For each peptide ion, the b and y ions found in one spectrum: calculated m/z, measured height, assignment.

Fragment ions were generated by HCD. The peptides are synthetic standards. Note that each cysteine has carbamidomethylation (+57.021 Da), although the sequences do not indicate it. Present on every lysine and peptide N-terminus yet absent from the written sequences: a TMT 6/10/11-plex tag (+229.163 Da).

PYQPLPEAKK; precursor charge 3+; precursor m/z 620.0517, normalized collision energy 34
<peaks>
moz: 618.345 h: 1000 id: b3
moz: 620.905 h: 880 id: y7^2
moz: 515.837 h: 790 id: y5^2
moz: 402.789 h: 420 id: y3^2
moz: 1030.666 h: 410 id: y5
moz: 490.286 h: 320 id: b2
moz: 376.276 h: 240 id: y1
moz: 828.482 h: 190 id: b5
moz: 1240.803 h: 160 id: y7
moz: 684.934 h: 110 id: y8^2
moz: 572.379 h: 80 id: y6^2
moz: 741.940 h: 70 id: b9^2
moz: 766.466 h: 70 id: y9^2
moz: 804.571 h: 70 id: y3
moz: 1054.577 h: 60 id: b7
moz: 733.534 h: 50 id: y2
moz: 367.270 h: 40 id: y2^2
moz: 715.398 h: 40 id: b4
moz: 933.613 h: 30 id: y4
</peaks>

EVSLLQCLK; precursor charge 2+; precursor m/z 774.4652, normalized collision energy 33
<peaks>
moz: 359.213 h: 1000 id: b1
moz: 376.276 h: 780 id: y1
moz: 658.397 h: 690 id: b4
moz: 458.281 h: 670 id: b2
moz: 777.449 h: 660 id: y4
moz: 771.481 h: 620 id: b5
moz: 649.390 h: 600 id: y3
moz: 545.313 h: 590 id: b3
moz: 890.533 h: 400 id: y5
moz: 1090.649 h: 320 id: y7
moz: 489.360 h: 300 id: y2
moz: 899.540 h: 280 id: b6
moz: 1189.718 h: 220 id: y8
moz: 1003.617 h: 150 id: y6
moz: 1059.571 h: 130 id: b7
moz: 1172.655 h: 90 id: b8
</peaks>

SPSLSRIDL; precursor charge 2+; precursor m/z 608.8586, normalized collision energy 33
<peaks>
moz: 543.311 h: 1000 id: b8^2
moz: 317.202 h: 330 id: b1
moz: 900.515 h: 230 id: y8
moz: 429.256 h: 200 id: b6^2
moz: 614.371 h: 130 id: b4
moz: 485.798 h: 60 id: b7^2
moz: 247.129 h: 50 id: y2
moz: 501.287 h: 40 id: b3
moz: 701.403 h: 30 id: b5
moz: 603.346 h: 20 id: y5
moz: 132.102 h: 10 id: y1
moz: 360.213 h: 10 id: y3
moz: 450.761 h: 10 id: y8^2
moz: 716.430 h: 10 id: y6
</peaks>

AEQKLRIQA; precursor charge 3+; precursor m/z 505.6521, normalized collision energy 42
<peaks>
moz: 458.287 h: 1000 id: b4^2
moz: 514.829 h: 360 id: b5^2
moz: 430.250 h: 310 id: b2
moz: 301.207 h: 230 id: b1
moz: 543.353 h: 160 id: y7^2
moz: 607.875 h: 160 id: y8^2
moz: 487.299 h: 90 id: y4
moz: 600.383 h: 90 id: y5
moz: 218.114 h: 80 id: y2
moz: 558.308 h: 80 id: b3
moz: 479.324 h: 30 id: y6^2
moz: 649.421 h: 30 id: b7^2
moz: 331.198 h: 20 id: y3
moz: 592.879 h: 10 id: b6^2
</peaks>

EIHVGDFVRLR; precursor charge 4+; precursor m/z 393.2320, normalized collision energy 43
<peaks>
moz: 359.213 h: 1000 id: b1
moz: 472.297 h: 390 id: b2
moz: 345.724 h: 280 id: y5^2
moz: 444.304 h: 220 id: y3
moz: 175.119 h: 210 id: y1
moz: 431.748 h: 120 id: y7^2
moz: 288.203 h: 100 id: y2
moz: 481.283 h: 90 id: y8^2
moz: 305.182 h: 70 id: b3^2
moz: 440.740 h: 60 id: b6^2
moz: 609.356 h: 60 id: b3
moz: 403.238 h: 40 id: y6^2
moz: 272.190 h: 20 id: y4^2
moz: 222.656 h: 10 id: y3^2
moz: 383.226 h: 10 id: b5^2
moz: 543.373 h: 10 id: y4
</peaks>